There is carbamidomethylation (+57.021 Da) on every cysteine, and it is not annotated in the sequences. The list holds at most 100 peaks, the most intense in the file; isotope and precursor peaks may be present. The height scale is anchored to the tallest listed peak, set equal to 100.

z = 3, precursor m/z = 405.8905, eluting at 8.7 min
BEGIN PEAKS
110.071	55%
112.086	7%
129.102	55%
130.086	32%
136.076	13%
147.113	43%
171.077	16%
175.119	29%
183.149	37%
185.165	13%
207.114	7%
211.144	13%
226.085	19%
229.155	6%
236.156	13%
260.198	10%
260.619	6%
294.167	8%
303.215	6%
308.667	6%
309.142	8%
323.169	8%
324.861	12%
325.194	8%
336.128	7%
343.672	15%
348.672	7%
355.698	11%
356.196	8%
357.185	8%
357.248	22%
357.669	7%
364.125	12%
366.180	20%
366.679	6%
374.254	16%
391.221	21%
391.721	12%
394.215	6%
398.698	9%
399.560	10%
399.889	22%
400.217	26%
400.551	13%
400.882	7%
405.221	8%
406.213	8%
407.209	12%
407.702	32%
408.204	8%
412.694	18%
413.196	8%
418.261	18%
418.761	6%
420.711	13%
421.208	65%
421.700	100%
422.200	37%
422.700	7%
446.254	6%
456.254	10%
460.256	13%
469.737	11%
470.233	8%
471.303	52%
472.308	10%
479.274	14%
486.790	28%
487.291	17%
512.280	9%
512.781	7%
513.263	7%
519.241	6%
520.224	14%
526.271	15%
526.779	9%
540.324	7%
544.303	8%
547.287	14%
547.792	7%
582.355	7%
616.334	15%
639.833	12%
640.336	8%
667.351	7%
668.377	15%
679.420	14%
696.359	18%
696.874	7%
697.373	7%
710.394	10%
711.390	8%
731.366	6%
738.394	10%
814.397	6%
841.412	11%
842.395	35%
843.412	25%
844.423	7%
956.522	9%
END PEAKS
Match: QN[+0.9840]HRPPQPLK
Posterior probability: 95%
Next best: none found
PTMs: deamidation on N2 | Elemental formula: C53H86N18O15 | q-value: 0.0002
Explained peaks:
y1: 147.113
y2: 260.198
y3: 357.248
y5: 582.355
y6: 679.420
y7++: 418.261
y8++: 486.790
y8+++: 324.861
y9++: 544.303
b6: 731.366
b6++: 366.180
y1-H2O: 129.102
y1-NH3: 130.086
b2-H2O: 226.085
b3-NH3: 364.125
b4-H2O: 519.241
b4-NH3: 520.224
b4-NH3++: 260.619
b5-NH3++: 309.142
b6-NH3++: 357.669
b7-H2O: 841.412
b7-NH3: 842.395
b7-H2O++: 421.208
b7-NH3++: 421.700
b8-H2O++: 469.737
b9-H2O++: 526.271
precursor-H2O+++: 399.889
precursor-NH3+++: 400.217
internal-PL-CO: 183.149
internal-PL: 211.144
internal-HR: 294.167
internal-PPQ: 323.169
internal-HRP: 391.221
internal-RPPQ: 479.274
Imm-H: 110.071
Imm-R-NH3: 112.086
y8+++ M+1: 325.194
b6++ M+1: 366.679
precursor-NH3+++ M+1: 400.551
precursor-NH3+++ M+2: 400.882
y7++ M+1: 418.761
b7-NH3++ M+1: 422.200
b7-NH3++ M+2: 422.700
b8-H2O++ M+1: 470.233
y8++ M+1: 487.291

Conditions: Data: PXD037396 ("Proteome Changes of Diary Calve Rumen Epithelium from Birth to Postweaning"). Taxon: Bos taurus. Sample conditions: strain: Holstein; material: rumen epithelium. The protease used was trypsin. For these measurements the instrument was Q Exactive HF and fragmentation was done by HCD.